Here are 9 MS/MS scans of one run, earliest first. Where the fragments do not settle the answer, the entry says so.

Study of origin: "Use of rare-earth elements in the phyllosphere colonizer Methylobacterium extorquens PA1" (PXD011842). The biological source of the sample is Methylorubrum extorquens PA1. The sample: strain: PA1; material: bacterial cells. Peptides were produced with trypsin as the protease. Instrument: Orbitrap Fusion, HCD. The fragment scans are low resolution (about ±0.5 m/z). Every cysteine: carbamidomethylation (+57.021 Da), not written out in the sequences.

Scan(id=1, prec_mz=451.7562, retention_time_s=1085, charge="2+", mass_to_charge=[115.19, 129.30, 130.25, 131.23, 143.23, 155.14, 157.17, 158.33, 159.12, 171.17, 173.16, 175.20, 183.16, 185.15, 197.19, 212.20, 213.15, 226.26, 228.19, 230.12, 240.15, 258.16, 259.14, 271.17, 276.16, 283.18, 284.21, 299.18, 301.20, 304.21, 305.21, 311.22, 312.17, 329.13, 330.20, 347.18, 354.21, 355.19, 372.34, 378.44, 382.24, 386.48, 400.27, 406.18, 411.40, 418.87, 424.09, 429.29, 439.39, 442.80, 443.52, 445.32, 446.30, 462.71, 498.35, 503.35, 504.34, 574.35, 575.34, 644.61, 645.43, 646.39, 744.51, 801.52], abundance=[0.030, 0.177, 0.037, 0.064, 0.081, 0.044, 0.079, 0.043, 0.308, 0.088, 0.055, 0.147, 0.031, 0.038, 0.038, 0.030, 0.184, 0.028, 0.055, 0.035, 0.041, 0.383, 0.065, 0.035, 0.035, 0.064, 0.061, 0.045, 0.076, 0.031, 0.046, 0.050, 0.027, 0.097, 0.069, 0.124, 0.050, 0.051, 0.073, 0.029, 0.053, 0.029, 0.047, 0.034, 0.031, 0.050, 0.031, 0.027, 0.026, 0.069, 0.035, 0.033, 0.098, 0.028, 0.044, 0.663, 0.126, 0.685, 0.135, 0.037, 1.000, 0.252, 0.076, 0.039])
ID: TGVAAGVATR
Estimated confidence: almost certain
Lower-ranked matches: nothing close
Modified residues: none
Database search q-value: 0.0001
Observed mass: 901.498 Da
Order not fixed by the main ion series: none
Marked peaks: 175.20 = y1 | 276.16 = y2 | 347.18 = y3 | 446.30 = y4 | 503.35 = y5 | 574.35 = y6 | 645.43 = y7 | 744.51 = y8 | 801.52 = y9 | 159.12 = b2 | 258.16 = b3 | 329.13 = b4 | 400.27 = b5 | 157.17 = y1-H2O | 240.15 = b3-H2O | 311.22 = b4-H2O | 382.24 = b5-H2O | 230.12 = a3 | 301.20 = a4 | 504.34 = y5 isotope | 575.34 = y6 isotope | 646.39 = y7 isotope

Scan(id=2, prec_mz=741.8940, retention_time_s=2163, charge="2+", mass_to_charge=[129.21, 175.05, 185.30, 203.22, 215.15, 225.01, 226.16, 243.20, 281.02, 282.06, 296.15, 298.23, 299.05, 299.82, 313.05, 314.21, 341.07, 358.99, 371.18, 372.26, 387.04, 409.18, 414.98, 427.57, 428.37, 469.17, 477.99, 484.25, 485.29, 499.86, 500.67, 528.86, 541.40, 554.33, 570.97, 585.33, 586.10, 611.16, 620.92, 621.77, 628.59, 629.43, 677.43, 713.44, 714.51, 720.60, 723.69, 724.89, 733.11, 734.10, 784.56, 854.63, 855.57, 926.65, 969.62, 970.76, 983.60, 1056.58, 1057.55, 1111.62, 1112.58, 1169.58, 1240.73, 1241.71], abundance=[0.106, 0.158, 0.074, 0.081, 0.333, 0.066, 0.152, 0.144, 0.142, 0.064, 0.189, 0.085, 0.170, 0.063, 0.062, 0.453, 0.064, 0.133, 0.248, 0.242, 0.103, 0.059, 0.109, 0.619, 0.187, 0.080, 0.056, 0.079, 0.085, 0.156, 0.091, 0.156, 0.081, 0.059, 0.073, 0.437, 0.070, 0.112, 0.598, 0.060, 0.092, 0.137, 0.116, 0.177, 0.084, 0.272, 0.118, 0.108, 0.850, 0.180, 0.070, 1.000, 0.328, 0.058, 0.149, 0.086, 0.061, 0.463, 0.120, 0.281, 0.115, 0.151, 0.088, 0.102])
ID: EIALSDPKEEPVR
Estimated confidence: almost certain
Lower-ranked matches: nothing close
Modified residues: none
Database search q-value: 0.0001
Observed mass: 1481.773 Da
Order not fixed by the main ion series: P7-E9, P11-V12
Marked peaks: 175.05 = y1 | 371.18 = y3 | 854.63 = y7 | 969.62 = y8 | 485.29 = y8^2+ | 1056.58 = y9 | 528.86 = y9^2+ | 1169.58 = y10 | 585.33 = y10^2+ | 1240.73 = y11 | 620.92 = y11^2+ | 677.43 = y12^2+ | 243.20 = b2 | 314.21 = b3 | 983.60 = b9 | 225.01 = b2-H2O | 296.15 = b3-H2O | 409.18 = b4-H2O | 215.15 = a2 | 629.43 = y5 or b6 | 733.11 = precursor-H2O^2+ | 855.57 = y7 isotope | 970.76 = y8 isotope | 1057.55 = y9 isotope

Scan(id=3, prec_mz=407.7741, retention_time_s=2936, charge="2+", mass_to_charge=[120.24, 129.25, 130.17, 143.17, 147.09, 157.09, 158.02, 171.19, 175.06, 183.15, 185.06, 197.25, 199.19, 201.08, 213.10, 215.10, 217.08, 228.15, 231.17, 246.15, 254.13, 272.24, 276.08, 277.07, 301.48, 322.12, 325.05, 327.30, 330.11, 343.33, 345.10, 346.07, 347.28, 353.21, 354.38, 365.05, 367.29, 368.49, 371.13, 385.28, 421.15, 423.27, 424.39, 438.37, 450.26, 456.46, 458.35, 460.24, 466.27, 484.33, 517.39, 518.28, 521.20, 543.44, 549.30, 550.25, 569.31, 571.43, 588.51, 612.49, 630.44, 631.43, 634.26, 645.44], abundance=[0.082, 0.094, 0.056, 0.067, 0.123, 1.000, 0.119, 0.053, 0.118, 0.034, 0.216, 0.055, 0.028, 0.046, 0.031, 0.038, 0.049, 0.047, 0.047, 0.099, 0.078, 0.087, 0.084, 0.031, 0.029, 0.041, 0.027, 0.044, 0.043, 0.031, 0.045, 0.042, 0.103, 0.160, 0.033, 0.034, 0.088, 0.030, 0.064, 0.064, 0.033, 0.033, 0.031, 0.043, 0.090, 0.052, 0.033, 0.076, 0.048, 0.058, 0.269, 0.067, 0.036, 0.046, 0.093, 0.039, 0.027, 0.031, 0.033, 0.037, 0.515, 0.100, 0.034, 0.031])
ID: AIIGLTVK
Estimated confidence: almost certain
Lower-ranked matches: nothing close
Modified residues: none
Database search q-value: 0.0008
Observed mass: 813.534 Da
Order not fixed by the main ion series: A1-I2
Marked peaks: 147.09 = y1 | 246.15 = y2 | 347.28 = y3 | 460.24 = y4 | 517.39 = y5 | 630.44 = y6 | 185.06 = b2 | 569.31 = b6 | 228.15 = y2-H2O | 450.26 = b5-H2O | 157.09 = a2 | 518.28 = y5 isotope | 631.43 = y6 isotope

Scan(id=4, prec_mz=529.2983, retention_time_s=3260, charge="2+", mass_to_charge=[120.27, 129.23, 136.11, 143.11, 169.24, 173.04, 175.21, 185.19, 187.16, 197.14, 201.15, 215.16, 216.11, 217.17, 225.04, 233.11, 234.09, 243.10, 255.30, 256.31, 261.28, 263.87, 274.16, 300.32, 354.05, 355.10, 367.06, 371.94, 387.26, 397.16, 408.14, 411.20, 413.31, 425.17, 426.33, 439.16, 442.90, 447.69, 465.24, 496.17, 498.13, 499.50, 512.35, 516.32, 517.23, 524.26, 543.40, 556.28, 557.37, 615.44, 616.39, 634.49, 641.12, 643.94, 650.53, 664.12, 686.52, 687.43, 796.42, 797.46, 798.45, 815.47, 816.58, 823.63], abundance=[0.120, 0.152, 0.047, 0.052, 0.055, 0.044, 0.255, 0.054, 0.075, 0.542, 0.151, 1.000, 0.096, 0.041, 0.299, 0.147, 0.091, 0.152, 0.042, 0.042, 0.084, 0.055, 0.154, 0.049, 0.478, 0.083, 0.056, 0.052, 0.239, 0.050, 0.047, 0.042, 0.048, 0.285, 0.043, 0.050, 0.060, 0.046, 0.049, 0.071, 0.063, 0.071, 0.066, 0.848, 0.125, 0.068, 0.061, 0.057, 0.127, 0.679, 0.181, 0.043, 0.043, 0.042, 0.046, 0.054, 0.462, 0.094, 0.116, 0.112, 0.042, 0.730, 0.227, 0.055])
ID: EIEAVELVR
Estimated confidence: almost certain
Lower-ranked matches: nothing close
Modified residues: none
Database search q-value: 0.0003
Observed mass: 1056.582 Da
Order not fixed by the main ion series: E1-I2
Marked peaks: 175.21 = y1 | 274.16 = y2 | 387.26 = y3 | 516.32 = y4 | 615.44 = y5 | 686.52 = y6 | 815.47 = y7 | 243.10 = b2 | 225.04 = b2-H2O | 425.17 = b4-H2O | 524.26 = b5-H2O | 215.16 = a2 | 426.33 = b4-H2O isotope | 517.23 = y4 isotope | 616.39 = y5 isotope | 687.43 = y6 isotope | 816.58 = y7 isotope

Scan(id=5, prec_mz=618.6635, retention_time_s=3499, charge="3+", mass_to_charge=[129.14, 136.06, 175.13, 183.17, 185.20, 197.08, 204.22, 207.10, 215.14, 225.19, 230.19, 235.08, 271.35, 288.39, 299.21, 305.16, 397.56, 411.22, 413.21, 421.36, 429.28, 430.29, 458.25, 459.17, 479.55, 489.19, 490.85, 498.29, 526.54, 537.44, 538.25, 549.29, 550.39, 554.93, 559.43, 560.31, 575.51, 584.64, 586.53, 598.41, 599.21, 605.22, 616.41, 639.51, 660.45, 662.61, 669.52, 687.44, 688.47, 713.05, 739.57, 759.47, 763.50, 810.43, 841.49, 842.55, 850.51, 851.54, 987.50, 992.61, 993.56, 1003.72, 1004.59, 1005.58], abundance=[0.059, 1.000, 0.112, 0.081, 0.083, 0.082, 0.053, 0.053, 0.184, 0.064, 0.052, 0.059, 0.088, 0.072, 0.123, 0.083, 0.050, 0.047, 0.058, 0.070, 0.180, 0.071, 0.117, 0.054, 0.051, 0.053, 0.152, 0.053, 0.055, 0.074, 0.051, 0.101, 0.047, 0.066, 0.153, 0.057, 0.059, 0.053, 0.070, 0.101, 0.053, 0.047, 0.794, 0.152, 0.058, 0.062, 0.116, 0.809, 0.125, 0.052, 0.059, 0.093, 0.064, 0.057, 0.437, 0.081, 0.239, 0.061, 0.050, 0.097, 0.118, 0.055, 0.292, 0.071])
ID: KQTAPLSDYYAGTGLLR
Estimated confidence: almost certain
Lower-ranked matches: nothing close
Modified residues: none
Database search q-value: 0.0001
Observed mass: 1852.969 Da
Order not fixed by the main ion series: K1-Q2, T3-A4, P5-D8, G14-L16
Marked peaks: 175.13 = y1 | 458.25 = y4 | 559.43 = y5 | 616.41 = y6 | 687.44 = y7 | 850.51 = y8 | 129.14 = b2^2+ | 429.28 = b4 | 215.14 = b4^2+ | 841.49 = b8 | 421.36 = b8^2+ | 1004.59 = b9 | 598.41 = y6-H2O | 669.52 = y7-H2O | 411.22 = b4-H2O | 987.50 = b9-NH3 | 639.51 = b6 or b12-H2O^2+ | 136.06 = immonium Y | 430.29 = b4 isotope | 560.31 = y5 isotope | 599.21 = y6-H2O isotope | 688.47 = y7 isotope | 842.55 = b8 isotope | 851.54 = y8 isotope | 1005.58 = b9 isotope

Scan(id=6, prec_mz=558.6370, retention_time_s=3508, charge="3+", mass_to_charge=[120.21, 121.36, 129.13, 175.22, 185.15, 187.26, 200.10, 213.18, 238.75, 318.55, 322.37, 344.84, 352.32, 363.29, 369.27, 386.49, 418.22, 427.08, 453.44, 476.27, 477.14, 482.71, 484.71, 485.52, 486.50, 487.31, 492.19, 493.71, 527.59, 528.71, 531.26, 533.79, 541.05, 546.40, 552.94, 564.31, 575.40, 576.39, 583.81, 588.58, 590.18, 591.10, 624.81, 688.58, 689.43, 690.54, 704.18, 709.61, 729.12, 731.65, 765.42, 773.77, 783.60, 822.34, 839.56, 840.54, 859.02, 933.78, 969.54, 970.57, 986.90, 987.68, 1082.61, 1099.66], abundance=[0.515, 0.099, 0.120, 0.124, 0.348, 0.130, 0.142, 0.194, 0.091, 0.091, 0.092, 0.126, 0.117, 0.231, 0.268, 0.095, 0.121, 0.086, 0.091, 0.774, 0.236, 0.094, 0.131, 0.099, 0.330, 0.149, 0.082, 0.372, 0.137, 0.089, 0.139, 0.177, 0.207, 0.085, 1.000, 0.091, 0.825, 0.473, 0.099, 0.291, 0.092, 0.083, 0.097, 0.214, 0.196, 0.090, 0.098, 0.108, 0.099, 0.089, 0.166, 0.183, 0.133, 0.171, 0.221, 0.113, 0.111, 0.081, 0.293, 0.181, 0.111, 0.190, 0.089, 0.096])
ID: QGVRPDEGFLVITSR
Estimated confidence: almost certain
Lower-ranked matches: nothing close
Modified residues: none
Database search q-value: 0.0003
Observed mass: 1672.889 Da
Order not fixed by the main ion series: G2-G8, T13-S14
Marked peaks: 175.22 = y1 | 363.29 = y3 | 476.27 = y4 | 238.75 = y4^2+ | 575.40 = y5 | 688.58 = y6 | 344.84 = y6^2+ | 418.22 = y7^2+ | 773.77 = y14^2+ | 839.56 = b8 | 493.71 = b9^2+ | 1099.66 = b10 | 552.94 = precursor-H2O^3+ | 120.21 = immonium F | 477.14 = y4 isotope | 840.54 = b8 isotope

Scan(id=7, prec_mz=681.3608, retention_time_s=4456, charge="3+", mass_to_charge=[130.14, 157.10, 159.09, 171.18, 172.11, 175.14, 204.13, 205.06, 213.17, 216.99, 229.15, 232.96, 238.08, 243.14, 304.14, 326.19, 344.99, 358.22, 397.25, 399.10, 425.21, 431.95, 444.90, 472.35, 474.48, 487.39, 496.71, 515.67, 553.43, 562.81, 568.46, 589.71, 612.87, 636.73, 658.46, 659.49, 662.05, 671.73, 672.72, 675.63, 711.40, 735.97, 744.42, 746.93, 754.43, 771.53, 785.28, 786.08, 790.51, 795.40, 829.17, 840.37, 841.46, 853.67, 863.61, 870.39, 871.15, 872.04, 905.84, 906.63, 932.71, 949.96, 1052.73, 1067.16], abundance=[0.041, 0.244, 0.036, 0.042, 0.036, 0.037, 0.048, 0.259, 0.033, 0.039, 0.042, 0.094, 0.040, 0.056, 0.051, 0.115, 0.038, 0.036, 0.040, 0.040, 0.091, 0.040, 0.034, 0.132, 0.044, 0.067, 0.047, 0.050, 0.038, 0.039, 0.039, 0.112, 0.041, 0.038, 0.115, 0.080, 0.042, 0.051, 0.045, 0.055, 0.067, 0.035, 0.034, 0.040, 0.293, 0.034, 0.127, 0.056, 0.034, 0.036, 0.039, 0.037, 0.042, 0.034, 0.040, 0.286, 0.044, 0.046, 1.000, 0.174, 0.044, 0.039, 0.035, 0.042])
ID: TMAGIERPAIACLWPTVR
Estimated confidence: highly likely
Lower-ranked matches: nothing close
Modified residues: only the fixed ones
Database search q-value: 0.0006
Observed mass: 2041.061 Da
Order not fixed by the main ion series: T1-M2, E6-C12, P15-V17
Marked peaks: 175.14 = y1 | 472.35 = y4 | 658.46 = y5 | 771.53 = y6 | 785.28 = y13^2+ | 841.46 = y14^2+ | 870.39 = y15^2+ | 905.84 = y16^2+ | 232.96 = b2 | 304.14 = b3 | 157.10 = y1-H2O | 754.43 = y6-NH3 | 205.06 = a2 | 159.09 = immonium W

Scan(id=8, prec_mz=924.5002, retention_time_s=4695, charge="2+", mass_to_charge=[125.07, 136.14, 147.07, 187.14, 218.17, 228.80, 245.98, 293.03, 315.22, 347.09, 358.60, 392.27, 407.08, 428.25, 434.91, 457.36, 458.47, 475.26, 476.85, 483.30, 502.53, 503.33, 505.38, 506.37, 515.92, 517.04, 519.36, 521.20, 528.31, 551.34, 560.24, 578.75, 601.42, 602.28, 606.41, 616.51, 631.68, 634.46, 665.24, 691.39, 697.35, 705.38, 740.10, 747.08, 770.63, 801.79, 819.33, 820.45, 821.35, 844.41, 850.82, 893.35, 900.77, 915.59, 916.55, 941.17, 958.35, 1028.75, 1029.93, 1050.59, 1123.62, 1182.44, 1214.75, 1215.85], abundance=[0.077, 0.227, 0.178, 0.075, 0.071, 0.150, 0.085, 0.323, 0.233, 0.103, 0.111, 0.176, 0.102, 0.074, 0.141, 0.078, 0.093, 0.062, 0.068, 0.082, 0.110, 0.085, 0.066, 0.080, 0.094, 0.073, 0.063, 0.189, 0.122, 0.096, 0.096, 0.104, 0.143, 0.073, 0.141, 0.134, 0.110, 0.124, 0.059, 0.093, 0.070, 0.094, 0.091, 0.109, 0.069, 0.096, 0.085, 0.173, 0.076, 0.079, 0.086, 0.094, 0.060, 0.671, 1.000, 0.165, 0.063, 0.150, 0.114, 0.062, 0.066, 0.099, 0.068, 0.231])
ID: DLYELGEIPPLGHVPAK
Estimated confidence: almost certain
Lower-ranked matches: nothing close
Modified residues: none
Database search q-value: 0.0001
Observed mass: 1846.986 Da
Order not fixed by the main ion series: D1-Y3, P9-G12, H13-V14
Marked peaks: 147.07 = y1 | 218.17 = y2 | 315.22 = y3 | 551.34 = y5 | 458.47 = y9^2+ | 1028.75 = y10 | 1214.75 = y12 | 392.27 = b3 | 521.20 = b4 | 634.46 = b5 | 691.39 = b6 | 820.45 = b7 | 616.51 = b5-H2O | 606.41 = a5 | 136.14 = immonium Y | 821.35 = b7 isotope | 1029.93 = y10 isotope

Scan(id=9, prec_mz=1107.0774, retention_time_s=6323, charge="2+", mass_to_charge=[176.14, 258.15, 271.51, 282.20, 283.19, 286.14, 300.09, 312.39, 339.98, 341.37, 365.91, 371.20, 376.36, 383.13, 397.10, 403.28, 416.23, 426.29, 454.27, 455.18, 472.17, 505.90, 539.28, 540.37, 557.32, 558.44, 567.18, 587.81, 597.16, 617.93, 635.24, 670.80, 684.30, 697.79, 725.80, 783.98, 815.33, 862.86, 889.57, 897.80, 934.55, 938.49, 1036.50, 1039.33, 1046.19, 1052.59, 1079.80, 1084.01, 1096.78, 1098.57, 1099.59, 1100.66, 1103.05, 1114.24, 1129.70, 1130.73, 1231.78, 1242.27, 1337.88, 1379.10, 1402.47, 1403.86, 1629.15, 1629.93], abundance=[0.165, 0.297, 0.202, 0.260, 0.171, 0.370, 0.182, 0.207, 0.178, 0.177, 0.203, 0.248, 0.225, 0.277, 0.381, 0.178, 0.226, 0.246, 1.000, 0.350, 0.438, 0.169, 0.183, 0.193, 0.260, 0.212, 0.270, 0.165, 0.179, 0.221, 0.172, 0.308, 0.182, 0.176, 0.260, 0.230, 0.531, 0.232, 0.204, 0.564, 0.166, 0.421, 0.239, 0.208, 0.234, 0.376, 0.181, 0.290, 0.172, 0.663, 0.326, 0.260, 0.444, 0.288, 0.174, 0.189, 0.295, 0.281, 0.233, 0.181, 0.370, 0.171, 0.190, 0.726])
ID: LDGISVPESWSQVAADVLAQK
Estimated confidence: more likely than not
Lower-ranked matches: VLSGEAISRPPAWMMRQAGR, less likely
Different peptides fit this precursor.
Observed mass: 2212.140 Da
Marked peaks under the best match: 815.33 = y8 | 1129.70 = y11 | 1402.47 = y13 | 286.14 = b3 | 540.37 = y5-H2O | 567.18 = b6-H2O | 371.20 = a4 | 557.32 = a6 | 258.15 = a3 or y2-NH3